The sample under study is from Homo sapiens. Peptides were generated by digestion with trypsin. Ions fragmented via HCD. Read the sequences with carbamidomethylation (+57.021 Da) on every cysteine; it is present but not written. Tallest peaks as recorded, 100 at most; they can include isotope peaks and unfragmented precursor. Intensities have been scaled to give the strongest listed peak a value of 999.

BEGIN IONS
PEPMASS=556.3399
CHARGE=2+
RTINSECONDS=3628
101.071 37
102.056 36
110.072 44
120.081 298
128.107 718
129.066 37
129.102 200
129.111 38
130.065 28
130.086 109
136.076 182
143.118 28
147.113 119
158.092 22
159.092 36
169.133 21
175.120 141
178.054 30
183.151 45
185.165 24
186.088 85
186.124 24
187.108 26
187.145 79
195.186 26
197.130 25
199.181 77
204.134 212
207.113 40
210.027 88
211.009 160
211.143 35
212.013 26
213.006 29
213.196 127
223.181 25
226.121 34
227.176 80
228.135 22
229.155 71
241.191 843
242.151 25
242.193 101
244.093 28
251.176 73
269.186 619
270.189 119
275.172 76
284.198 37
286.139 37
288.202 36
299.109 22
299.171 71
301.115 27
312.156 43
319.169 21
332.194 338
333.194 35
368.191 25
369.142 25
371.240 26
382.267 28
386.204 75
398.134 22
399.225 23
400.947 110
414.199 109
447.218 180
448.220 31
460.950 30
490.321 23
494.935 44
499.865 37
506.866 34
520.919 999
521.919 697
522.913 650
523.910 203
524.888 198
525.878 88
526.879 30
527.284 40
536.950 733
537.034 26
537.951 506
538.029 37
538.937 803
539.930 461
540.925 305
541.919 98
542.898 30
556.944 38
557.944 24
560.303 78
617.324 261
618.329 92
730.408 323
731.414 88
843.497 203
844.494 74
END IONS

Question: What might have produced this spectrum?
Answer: [+42.0106]-ILILGLDGAGK, very high, 99%

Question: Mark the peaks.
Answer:
147.11 y1
204.13 y2
275.17 y3
332.19 y4
447.22 y5
560.30 y6
617.32 y7
730.41 y8
843.50 y9
269.19 b2
382.27 b3
129.10 y1-H2O
130.09 y1-NH3
186.12 y2-H2O
187.11 y2-NH3
251.18 b2-H2O
128.11 a1
241.19 a2
186.09 internal GAG
244.09 internal DGA
284.20 internal ILG
286.14 internal GLD
301.12 internal DGAG
399.23 internal LGLD
129.11 a1 13C
242.19 a2 13C
270.19 b2 13C
333.19 y4 13C
448.22 y5 13C
618.33 y7 13C
731.41 y8 13C
844.49 y9 13C

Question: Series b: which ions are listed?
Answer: b2 and b3.